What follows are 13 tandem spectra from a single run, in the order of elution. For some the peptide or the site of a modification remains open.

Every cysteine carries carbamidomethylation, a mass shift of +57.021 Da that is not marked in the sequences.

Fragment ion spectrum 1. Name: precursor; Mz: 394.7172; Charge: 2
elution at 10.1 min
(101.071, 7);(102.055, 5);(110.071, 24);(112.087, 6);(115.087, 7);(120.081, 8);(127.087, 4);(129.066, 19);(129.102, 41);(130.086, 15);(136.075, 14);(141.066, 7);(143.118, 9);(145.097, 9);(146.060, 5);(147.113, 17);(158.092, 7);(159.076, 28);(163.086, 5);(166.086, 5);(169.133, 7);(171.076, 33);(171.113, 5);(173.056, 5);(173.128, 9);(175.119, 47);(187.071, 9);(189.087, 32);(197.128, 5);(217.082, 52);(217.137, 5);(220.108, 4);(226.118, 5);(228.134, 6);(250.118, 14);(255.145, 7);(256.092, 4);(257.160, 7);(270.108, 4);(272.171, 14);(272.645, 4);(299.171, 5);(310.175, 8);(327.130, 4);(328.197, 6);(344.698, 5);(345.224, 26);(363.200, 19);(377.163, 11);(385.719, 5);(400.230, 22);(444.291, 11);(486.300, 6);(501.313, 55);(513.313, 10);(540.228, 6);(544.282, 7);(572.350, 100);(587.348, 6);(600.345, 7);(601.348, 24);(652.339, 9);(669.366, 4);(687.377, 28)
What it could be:
1) TDAGVAVR - high, 99%
Modified residues: none; Formula: C32H57N11O12; From protein: Nondiscriminating glutamyl-tRNA synthetase EARS2, mitochondrial (EARS2, Q5JPH6); Taxon: Homo sapiens
Peak annotations:
internal AG-CO: 101.07
immonium R-NH3: 112.09
internal AG: 129.07
internal VA-CO: 143.12
y1-NH3: 158.09
internal DA-CO: 159.08
internal VA: 171.11
y1: 175.12
internal DA: 187.07
a2: 189.09
b2: 217.08
internal AGV: 228.13
y2-NH3: 257.16
b3-H2O: 270.11
internal AGVA: 299.17
b4-H2O: 327.13
y3-NH3: 328.20
y3: 345.22
y4: 444.29
y5: 501.31
y6: 572.35
y7-H2O: 669.37
y7: 687.38

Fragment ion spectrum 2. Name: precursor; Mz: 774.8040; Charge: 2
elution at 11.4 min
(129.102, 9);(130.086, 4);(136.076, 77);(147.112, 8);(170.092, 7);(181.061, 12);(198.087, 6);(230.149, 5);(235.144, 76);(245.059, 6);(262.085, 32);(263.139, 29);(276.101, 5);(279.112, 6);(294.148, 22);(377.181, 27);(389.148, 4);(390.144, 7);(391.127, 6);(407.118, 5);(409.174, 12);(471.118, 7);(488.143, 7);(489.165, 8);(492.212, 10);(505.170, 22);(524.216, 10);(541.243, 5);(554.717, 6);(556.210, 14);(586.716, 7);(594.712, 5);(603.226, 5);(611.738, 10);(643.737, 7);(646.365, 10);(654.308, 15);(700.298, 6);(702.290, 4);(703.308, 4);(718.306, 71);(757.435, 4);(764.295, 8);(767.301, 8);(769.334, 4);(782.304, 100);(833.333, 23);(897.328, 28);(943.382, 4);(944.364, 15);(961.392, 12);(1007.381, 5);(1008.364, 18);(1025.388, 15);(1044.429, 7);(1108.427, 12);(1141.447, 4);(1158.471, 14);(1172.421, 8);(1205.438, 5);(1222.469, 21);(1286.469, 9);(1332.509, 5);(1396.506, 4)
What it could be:
1) YVNM[Oxidation]QDPEM[Dioxidation]DMK - low, 45%
2) YVNM[Oxidation]QDPEMDM[Dioxidation]K - low, 40%
The doubt is over which residue is modified.
From protein: NADH dehydrogenase [ubiquinone] iron-sulfur protein 8, mitochondrial (NDUFS8, O00217); Taxon: Homo sapiens
Peak annotations under the best match:
y1-H2O: 129.10
y1-NH3: 130.09
immonium Y: 136.08
y1: 147.11
a2: 235.14
internal NM[Oxidation]: 262.09
b2: 263.14
internal M[Oxidation]Q: 276.10
b3: 377.18
internal NM[Oxidation]Q: 390.14
internal M[Oxidation]QD: 391.13
internal NM[Oxidation]QD: 505.17
b4: 524.22
y9-CH4SO^2: 554.72
y4: 556.21
y9^2: 586.72
y10-CH4SO^2: 611.74
y10^2: 643.74
b6-CH4SO: 703.31
y6-H2O: 764.30
b6: 767.30
y6: 782.30
y7: 897.33
y8-H2O: 1007.38
y8-NH3: 1008.36
y8: 1025.39
y9-CH4SO: 1108.43
y9: 1172.42
y10-CH4SO: 1222.47
y10: 1286.47

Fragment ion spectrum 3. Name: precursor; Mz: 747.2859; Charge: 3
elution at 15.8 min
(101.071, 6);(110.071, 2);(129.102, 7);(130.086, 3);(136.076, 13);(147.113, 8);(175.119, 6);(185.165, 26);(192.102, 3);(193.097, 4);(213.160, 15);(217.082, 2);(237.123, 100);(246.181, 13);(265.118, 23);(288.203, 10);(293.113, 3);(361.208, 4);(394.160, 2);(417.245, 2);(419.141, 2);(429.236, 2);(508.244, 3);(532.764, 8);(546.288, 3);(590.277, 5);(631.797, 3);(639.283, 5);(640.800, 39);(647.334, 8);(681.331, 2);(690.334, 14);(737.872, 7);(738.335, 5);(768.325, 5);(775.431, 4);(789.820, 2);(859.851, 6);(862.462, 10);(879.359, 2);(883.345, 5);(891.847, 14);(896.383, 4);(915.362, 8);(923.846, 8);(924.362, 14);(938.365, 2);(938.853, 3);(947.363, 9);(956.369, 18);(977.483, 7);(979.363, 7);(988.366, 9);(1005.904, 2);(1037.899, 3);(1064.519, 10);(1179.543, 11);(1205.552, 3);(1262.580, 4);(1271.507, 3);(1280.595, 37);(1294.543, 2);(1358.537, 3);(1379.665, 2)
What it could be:
1) TYEGM[Dioxidation]MHSSCQQEMM[Oxidation]DVK - low, 50%
2) TYEGMM[Dioxidation]HSSCQQEMM[Oxidation]DVK - very low, 35%
3) none of these - very low, 15%
The doubt is over which residue is modified.
From protein: Acyl-protein thioesterase 1 (LYPLA1, O75608); Taxon: Homo sapiens
Peak annotations under the best match:
immonium Q: 101.07
immonium H: 110.07
y1-H2O: 129.10
y1-NH3: 130.09
immonium Y: 136.08
y1: 147.11
a2: 237.12
y2: 246.18
b2: 265.12
y3: 361.21
b3: 394.16
y4: 508.24
y5: 639.28
y6: 768.33
y7-NH3: 879.36
y15-CH4SO^2: 891.85
y7: 896.38
y15^2: 923.85
y16-CH4SO^2: 956.37
y16-H2O^2: 979.36
y16^2: 988.37
y10: 1271.51
y11-CH4SO: 1294.54
y11: 1358.54

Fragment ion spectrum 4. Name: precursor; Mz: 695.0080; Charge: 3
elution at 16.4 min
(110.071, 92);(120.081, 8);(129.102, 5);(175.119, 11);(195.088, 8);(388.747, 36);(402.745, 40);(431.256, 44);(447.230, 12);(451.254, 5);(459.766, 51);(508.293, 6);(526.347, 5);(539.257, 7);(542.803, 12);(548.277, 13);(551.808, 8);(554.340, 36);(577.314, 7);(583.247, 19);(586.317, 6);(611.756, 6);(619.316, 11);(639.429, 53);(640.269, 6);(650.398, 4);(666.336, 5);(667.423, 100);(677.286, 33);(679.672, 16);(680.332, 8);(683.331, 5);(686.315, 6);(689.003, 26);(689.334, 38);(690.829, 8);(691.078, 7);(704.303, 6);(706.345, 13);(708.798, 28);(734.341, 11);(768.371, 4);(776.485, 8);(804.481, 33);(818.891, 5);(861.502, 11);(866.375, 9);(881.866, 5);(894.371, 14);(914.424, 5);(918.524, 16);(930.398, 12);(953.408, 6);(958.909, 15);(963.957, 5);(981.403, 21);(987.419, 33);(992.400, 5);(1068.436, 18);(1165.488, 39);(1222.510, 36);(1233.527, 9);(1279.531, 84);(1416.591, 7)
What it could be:
1) RVLGQLHGGPSS[Formyl]CSATGTNR - medium, 65%
2) RVLGQLHGGPSSCS[Formyl]ATGTNR - very low, 20%
3) none of these - very low, 15%
The doubt is over which residue is modified.
From protein: Protease 1 (P15636); Taxon: Achromobacter lyticus
Peak annotations under the best match:
immonium H: 110.07
b2-NH3^2: 120.08
y1: 175.12
internal HG: 195.09
b7^2: 402.75
b8^2: 431.26
y4: 447.23
b9-NH3^2: 451.25
b9^2: 459.77
b10^2: 508.29
a5: 526.35
b11-H2O^2: 542.80
y5: 548.28
b11^2: 551.81
b5: 554.34
y11^2: 583.25
y12^2: 611.76
y6: 619.32
a6: 639.43
y13^2: 640.27
b6-NH3: 650.40
b6: 667.42
b13-H2O^2: 680.33
precursor-H2O^3: 689.00
b13^2: 689.33
y7: 706.35
y14^2: 708.80
b15^2: 768.37
a7: 776.49
b7: 804.48
b16^2: 818.89
b8: 861.50
y8: 866.38
y18^2: 914.42
b9: 918.52
y19^2: 963.96
y9: 981.40
y10: 1068.44
y11: 1165.49
y12: 1222.51
y13: 1279.53
y14: 1416.59

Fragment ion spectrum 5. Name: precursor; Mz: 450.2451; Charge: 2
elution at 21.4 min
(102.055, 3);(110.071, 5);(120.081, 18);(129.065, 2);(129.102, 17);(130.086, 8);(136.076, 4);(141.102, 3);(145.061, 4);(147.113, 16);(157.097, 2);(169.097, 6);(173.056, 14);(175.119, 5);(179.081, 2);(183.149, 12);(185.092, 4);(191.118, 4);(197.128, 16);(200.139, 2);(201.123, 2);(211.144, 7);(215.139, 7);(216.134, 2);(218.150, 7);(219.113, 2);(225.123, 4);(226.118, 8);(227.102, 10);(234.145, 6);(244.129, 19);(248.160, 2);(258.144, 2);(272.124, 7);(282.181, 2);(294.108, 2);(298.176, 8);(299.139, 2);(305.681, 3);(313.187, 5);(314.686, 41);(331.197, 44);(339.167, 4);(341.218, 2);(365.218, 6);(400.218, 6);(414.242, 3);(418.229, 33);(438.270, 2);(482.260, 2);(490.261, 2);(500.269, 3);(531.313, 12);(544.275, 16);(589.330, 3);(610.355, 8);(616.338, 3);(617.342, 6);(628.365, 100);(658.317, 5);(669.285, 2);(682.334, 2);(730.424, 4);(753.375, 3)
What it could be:
1) N[Deamidated]GVPLSPSK - high, 98%
Modified residues: deamidation on N1; Formula: C39H66N10O14; From protein: Myomesin-1 (MYOM1, P52179); Taxon: Homo sapiens
Peak annotations:
y1-H2O: 129.10
y1-NH3: 130.09
a2: 145.06
y1: 147.11
internal GV: 157.10
b2: 173.06
internal PL-CO: 183.15
internal SP: 185.09
internal VP: 197.13
internal LS: 201.12
internal PL: 211.14
y2-H2O: 216.13
y2: 234.15
a3: 244.13
b3: 272.12
internal PLS: 298.18
y6-H2O^2: 305.68
y3-H2O: 313.19
y6^2: 314.69
y3: 331.20
y4-H2O: 400.22
y4: 418.23
b5: 482.26
y5: 531.31
y6-H2O: 610.36
y6: 628.37
b8: 753.38

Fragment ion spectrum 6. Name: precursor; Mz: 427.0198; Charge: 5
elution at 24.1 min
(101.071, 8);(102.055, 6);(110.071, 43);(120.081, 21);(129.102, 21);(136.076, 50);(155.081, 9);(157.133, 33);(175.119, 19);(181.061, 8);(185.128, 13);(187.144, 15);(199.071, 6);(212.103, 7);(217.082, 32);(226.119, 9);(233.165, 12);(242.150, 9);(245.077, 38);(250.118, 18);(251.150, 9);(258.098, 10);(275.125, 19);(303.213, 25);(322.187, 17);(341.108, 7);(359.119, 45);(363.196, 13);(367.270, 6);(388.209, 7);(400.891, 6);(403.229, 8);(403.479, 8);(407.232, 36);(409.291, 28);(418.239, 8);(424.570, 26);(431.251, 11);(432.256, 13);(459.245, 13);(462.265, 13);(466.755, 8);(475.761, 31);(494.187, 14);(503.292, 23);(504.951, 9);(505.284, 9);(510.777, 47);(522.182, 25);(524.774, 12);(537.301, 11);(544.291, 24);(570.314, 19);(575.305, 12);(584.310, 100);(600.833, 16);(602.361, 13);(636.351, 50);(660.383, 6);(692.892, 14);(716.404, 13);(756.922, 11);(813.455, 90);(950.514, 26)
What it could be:
1) DQ[Deamidated]NYPGAIAIHHPNVAEKR - fairly high, 90%
2) DQN[Deamidated]YPGAIAIHHPNVAEKR - very low, 5%
The doubt is over which residue is modified.
Modified residues: deamidation on Q2; Formula: C93H143N29O29; From protein: Protease 1 (P15636); Taxon: Achromobacter lyticus
Peak annotations under the best match:
immonium E: 102.06
immonium H: 110.07
immonium Y: 136.08
internal PG: 155.08
internal AI-CO: 157.13
y1: 175.12
internal AI: 185.13
internal PN: 212.10
a2: 217.08
internal PGA: 226.12
internal GAI: 242.15
b2: 245.08
internal IH: 251.15
internal HH: 275.13
y2: 303.21
internal AIH: 322.19
b3-H2O: 341.11
b3: 359.12
y9^3: 363.20
internal IHH: 388.21
y10^3: 400.89
y7^2: 407.23
y11^3: 424.57
y3: 432.26
internal AIHH: 459.25
y12^3: 462.27
y8-H2O^2: 466.76
y8^2: 475.76
a4: 494.19
y4: 503.29
y14^3: 504.95
y14^3 M+1: 505.28
b4: 522.18
y15^3: 537.30
y9^2: 544.29
y10^2: 600.83
y5: 602.36
y11^2: 636.35
y12^2: 692.89
y6: 716.40
y14^2: 756.92
y7: 813.46
y8: 950.51

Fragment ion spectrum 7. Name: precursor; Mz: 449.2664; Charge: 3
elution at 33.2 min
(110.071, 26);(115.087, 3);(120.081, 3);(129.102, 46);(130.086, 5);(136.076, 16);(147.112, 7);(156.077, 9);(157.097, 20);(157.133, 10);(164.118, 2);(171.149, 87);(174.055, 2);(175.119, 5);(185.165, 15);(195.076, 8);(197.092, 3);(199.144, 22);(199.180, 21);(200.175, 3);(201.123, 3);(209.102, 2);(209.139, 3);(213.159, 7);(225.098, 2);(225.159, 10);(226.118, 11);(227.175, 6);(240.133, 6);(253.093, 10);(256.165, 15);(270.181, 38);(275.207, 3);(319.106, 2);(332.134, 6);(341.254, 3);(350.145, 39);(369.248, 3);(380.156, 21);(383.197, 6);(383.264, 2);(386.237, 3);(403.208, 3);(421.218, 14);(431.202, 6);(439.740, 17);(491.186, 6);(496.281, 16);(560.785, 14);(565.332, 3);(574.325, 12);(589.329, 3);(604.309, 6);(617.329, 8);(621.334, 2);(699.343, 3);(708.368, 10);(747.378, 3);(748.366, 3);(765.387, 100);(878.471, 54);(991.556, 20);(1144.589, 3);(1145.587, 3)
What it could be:
1) VVGVLLGSW[Dioxidation]QKK - fairly high, 90%
Modified residues: dioxidation on W9; Formula: C62H104N16O17; From protein: 26S proteasome non-ATPase regulatory subunit 7 (PSMD7, P51665); Taxon: Homo sapiens
Peak annotations:
y1-H2O: 129.10
y1-NH3: 130.09
y1: 147.11
internal VG: 157.10
a2: 171.15
internal VL-CO: 185.17
b2: 199.14
internal LL-CO: 199.18
internal VL: 213.16
internal LL: 227.18
b3: 256.17
internal GVL: 270.18
y2: 275.21
internal VGVL: 369.25
y6^2: 383.20
internal GVLL: 383.26
y3-NH3: 386.24
y7^2: 439.74
internal GSW[Dioxidation]Q: 491.19
y8^2: 496.28
y10^2: 574.33
y4-NH3: 604.31
y4: 621.33
y5: 708.37
y6-H2O: 747.38
y6-NH3: 748.37
y6: 765.39
y7: 878.47
y8: 991.56

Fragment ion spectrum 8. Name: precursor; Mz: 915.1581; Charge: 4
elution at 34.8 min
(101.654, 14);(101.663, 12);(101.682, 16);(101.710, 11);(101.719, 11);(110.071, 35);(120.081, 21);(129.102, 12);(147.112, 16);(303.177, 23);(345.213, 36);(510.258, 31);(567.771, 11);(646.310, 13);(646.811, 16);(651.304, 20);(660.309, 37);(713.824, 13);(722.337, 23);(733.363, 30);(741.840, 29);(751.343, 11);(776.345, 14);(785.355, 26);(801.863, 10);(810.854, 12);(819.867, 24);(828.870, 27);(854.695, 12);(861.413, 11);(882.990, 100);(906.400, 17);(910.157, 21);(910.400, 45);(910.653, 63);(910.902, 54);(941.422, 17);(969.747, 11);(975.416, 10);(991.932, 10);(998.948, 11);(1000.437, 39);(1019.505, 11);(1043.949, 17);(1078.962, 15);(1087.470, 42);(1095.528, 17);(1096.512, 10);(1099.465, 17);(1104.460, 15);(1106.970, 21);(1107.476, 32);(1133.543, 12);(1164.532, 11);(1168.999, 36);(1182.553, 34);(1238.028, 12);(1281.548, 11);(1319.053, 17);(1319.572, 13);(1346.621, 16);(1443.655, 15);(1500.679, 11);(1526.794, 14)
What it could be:
1) RIFSGGDQSFSHYSSPQNCGPPDDFRCPNPTK isolated at M+2 - high, 99%
Modified residues: only the fixed ones; Formula: C156H227N47O52S2; From protein: Probable E3 ubiquitin-protein ligase HERC4 (HERC4, Q5GLZ8); Taxon: Homo sapiens
Peak annotations:
immonium H: 110.07
immonium F: 120.08
y1-H2O: 129.10
y1: 147.11
y3: 345.21
y8^2: 510.26
y9^2: 567.77
b12-H2O^2: 651.30
b12^2: 660.31
y12-NH3^2: 713.82
y12^2: 722.34
b7: 733.36
b13^2: 741.84
b14-H2O^2: 776.35
b14^2: 785.36
b15-H2O^2: 819.87
b15^2: 828.87
b8: 861.41
precursor-H2O^4: 910.16
precursor-NH3^4: 910.40
precursor-NH3^4 M+1: 910.65
precursor-NH3^4 M+2: 910.90
b17^2: 941.42
y17-NH3^2: 991.93
y17^2: 1000.44
y8: 1019.51
y18^2: 1043.95
y19-NH3^2: 1078.96
y19^2: 1087.47
b10: 1095.53
b29^3: 1104.46
b20^2: 1106.97
b20^2 M+1: 1107.48
b11-H2O: 1164.53
y20^2: 1169.00
b11: 1182.55
b24^2: 1319.05
y11: 1346.62
y12: 1443.66
y13: 1500.68

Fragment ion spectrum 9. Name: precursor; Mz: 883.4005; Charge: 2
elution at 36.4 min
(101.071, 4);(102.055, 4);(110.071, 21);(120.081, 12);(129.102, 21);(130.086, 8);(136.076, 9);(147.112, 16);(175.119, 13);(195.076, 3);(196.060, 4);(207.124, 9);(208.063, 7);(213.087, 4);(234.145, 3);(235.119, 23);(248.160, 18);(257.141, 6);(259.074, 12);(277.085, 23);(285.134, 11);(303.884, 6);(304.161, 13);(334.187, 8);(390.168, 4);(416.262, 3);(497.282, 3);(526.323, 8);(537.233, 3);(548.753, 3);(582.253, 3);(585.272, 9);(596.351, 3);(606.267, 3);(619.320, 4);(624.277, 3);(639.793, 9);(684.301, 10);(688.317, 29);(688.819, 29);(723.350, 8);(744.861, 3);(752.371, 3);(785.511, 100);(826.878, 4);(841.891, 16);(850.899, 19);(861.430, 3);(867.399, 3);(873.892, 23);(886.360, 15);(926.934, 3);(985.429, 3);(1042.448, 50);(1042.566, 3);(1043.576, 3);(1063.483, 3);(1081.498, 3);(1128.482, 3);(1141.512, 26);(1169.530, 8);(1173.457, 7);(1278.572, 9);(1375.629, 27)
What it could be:
1) EM[Oxidation]LPHVGVSDFCETK isolated at M+1 - high, 99%
Modified residues: oxidation on M2; Formula: C75H117N19O26S2; From protein: DNA-directed RNA polymerase II subunit RPB2 (POLR2B, P30876); Taxon: Homo sapiens
Peak annotations:
a1: 102.06
immonium H: 110.07
immonium F: 120.08
y1-H2O: 129.10
y1-NH3: 130.09
y1: 147.11
internal PH-CO: 207.12
b2-CH4SO: 213.09
internal PH: 235.12
y2: 248.16
b2-H2O: 259.07
b2: 277.09
internal PHV: 334.19
b3: 390.17
y4: 537.23
b5-H2O: 606.27
b5: 624.28
y11^2: 639.79
y5: 684.30
y12^2: 688.32
y12^2 M+1: 688.82
b6: 723.35
y13^2: 744.86
precursor-CH4SO^2: 850.90
b8-H2O: 861.43
precursor-H2O^2: 873.89
y7: 886.36
y8: 985.43
y9: 1042.45
b10-H2O: 1063.48
b10: 1081.50
y10: 1141.51
y11: 1278.57
y12: 1375.63

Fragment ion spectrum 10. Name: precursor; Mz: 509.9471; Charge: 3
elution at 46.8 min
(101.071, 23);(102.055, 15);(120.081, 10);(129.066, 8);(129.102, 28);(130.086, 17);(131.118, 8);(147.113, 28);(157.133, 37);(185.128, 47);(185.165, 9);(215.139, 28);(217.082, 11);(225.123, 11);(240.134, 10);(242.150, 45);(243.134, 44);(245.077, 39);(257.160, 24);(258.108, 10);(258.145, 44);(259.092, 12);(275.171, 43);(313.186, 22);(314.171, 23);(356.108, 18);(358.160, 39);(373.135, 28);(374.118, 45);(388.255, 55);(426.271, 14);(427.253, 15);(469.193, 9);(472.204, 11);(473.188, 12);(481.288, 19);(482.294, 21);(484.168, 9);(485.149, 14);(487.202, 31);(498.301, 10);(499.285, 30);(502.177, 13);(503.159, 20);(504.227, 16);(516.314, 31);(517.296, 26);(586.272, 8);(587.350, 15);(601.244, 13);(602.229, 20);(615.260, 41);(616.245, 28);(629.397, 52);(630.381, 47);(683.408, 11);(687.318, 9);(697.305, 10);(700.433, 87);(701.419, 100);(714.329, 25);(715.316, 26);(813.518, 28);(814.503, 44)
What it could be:
1) IEDEQVLALQ[Deamidated]LQK - low, 45%
2) IEDEQ[Deamidated]VLALQLQK - low, 40%
3) none of these - very low, 15%
The doubt is over which residue is modified.
From protein: Myosin-6 (MYH6, P13533); Taxon: Homo sapiens
Peak annotations under the best match:
immonium Q: 101.07
immonium E: 102.06
y1-H2O: 129.10
y1-NH3: 130.09
y1: 147.11
a2: 215.14
b2-H2O: 225.12
b2: 243.13
y2-H2O: 257.16
y2-NH3: 258.15
y2: 275.17
internal ALQ[Deamidated]: 314.17
internal EDE-H2O: 356.11
b3: 358.16
internal DEQ: 373.14
internal EDE: 374.12
y3: 388.26
internal LALQ[Deamidated]: 427.25
b4-H2O: 469.19
internal DEQV: 472.20
b4: 487.20
y4-H2O: 499.29
internal EDEQ: 502.18
y4: 517.30
b5: 615.26
y5: 630.38
b6-NH3: 697.31
y6: 701.42
b6: 714.33
y7: 814.50

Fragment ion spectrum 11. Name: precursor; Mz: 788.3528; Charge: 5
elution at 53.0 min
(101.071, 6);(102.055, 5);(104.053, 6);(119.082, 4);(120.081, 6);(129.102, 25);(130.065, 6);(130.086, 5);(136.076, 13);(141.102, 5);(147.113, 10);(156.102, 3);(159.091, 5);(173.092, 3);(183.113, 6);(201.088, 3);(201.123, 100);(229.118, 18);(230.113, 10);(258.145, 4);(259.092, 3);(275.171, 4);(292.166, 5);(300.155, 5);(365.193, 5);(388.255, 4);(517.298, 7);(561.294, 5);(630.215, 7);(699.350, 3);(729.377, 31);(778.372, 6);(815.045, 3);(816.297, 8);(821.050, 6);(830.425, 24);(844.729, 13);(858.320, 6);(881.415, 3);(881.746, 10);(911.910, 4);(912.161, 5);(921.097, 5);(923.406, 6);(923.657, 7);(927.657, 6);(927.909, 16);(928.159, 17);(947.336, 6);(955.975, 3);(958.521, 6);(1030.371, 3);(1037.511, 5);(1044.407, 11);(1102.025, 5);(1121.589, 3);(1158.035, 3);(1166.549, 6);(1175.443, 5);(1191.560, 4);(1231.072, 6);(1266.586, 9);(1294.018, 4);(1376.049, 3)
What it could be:
1) DLSEM[Oxidation]HEWMTQAEEEYLERDFEYKTPDELQK isolated at M+2 - fairly high, 85%
2) DLSEMHEW[Oxidation]MTQAEEEYLERDFEYKTPDELQK isolated at M+2 - very low, 10%
The doubt is over which residue is modified.
Modified residues: oxidation on M5; Formula: C171H251N41O62S2; From protein: Dystrophin (DMD, P11532); Taxon: Homo sapiens
Peak annotations under the best match:
immonium Q: 101.07
immonium E: 102.06
immonium M: 104.05
immonium F: 120.08
y1-H2O: 129.10
y1-NH3: 130.09
immonium Y: 136.08
y1: 147.11
immonium W: 159.09
internal AE-CO: 173.09
internal AE: 201.09
a2: 201.12
b2: 229.12
internal TQ: 230.11
y2-NH3: 258.15
internal EE: 259.09
y2: 275.17
internal YK: 292.17
y6^2: 365.19
y3: 388.26
y4: 517.30
y9^2: 561.29
y11^2: 699.35
y6: 729.38
y19^3: 821.05
y7: 830.43
y20^3: 844.73
b7: 858.32
y22^3: 921.10
y15^2: 955.98
y8: 958.52
y16^2: 1037.51
b8: 1044.41
y17^2: 1102.03
y9: 1121.59
y18-NH3^2: 1158.04
y18^2: 1166.55
b9: 1175.44
y19^2: 1231.07
y20^2: 1266.59

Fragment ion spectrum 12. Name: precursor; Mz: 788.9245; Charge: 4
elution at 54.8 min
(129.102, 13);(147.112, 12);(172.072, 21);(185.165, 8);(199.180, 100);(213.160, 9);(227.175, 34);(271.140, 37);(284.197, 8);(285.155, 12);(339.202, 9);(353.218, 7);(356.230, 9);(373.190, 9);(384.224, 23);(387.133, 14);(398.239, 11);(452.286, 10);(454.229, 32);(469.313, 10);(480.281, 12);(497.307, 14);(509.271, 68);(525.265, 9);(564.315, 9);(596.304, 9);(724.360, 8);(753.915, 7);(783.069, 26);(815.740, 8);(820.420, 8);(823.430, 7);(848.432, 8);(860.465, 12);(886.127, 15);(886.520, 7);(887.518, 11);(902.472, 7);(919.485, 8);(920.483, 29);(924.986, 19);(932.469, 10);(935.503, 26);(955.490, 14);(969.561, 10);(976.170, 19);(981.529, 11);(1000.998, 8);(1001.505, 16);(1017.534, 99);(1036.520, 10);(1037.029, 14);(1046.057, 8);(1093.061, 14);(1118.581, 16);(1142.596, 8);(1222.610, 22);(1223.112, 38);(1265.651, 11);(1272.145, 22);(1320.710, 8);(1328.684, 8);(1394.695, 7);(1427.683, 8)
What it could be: no peptide assigned

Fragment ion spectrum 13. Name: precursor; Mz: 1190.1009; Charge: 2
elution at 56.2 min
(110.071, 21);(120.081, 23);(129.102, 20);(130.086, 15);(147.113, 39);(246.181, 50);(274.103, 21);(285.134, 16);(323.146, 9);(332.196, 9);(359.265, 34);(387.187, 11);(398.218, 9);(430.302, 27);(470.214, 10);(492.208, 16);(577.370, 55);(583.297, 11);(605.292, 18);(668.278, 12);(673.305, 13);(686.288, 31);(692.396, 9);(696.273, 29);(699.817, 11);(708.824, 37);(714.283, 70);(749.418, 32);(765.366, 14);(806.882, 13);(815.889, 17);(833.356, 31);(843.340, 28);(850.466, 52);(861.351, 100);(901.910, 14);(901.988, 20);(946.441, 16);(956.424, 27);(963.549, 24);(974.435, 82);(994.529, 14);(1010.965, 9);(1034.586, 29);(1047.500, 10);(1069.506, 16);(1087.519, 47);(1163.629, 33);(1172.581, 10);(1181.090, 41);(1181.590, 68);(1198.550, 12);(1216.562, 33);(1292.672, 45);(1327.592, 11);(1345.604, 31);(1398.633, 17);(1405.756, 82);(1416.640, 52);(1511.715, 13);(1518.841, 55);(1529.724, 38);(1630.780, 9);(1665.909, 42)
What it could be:
1) EFN[Deamidated]GQHFILEEAITGDFALVK - high, 98%
Modified residues: deamidation on N3; Formula: C110H163N25O34; From protein: Succinyl-CoA:3-ketoacid coenzyme A transferase 1, mitochondrial (OXCT1, P55809); Taxon: Homo sapiens
Peak annotations:
immonium H: 110.07
immonium F: 120.08
y1-H2O: 129.10
y1-NH3: 130.09
y1: 147.11
y2: 246.18
internal TGD: 274.10
internal HF: 285.13
internal GQH: 323.15
internal FAL: 332.20
y3: 359.27
internal ITGD: 387.19
internal HFI: 398.22
y4: 430.30
internal GQHF: 470.21
y5: 577.37
b11^2: 673.31
a6: 686.29
y6: 692.40
b6-H2O: 696.27
b12-H2O^2: 699.82
b12^2: 708.82
b6: 714.28
y7: 749.42
b13^2: 765.37
b14-H2O^2: 806.88
b14^2: 815.89
a7: 833.36
b7-H2O: 843.34
y8: 850.47
b7: 861.35
b16^2: 901.91
y16^2: 901.99
a8: 946.44
b8-H2O: 956.42
y9: 963.55
b8: 974.44
y18^2: 994.53
b18^2: 1010.97
y10: 1034.59
b9-H2O: 1069.51
b9: 1087.52
y11: 1163.63
precursor-H2O^2: 1181.09
precursor-NH3^2: 1181.59
b10-H2O: 1198.55
b10: 1216.56
y12: 1292.67
b11-H2O: 1327.59
b11: 1345.60
b12-H2O: 1398.63
y13: 1405.76
b12: 1416.64
b13-H2O: 1511.72
y14: 1518.84
b13: 1529.72
b14: 1630.78
y15: 1665.91

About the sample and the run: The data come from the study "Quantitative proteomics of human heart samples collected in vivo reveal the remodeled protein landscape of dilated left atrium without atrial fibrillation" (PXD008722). Biological source: Homo sapiens. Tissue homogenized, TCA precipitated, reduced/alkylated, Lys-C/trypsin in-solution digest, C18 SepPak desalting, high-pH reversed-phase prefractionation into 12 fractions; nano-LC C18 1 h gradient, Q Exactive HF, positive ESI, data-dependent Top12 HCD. Conditions of this sample: material: right atrium biopsy; clinical group: mitral valve regurgitation; fraction: 8. Digestion enzyme: trypsin. Fragmented using HCD.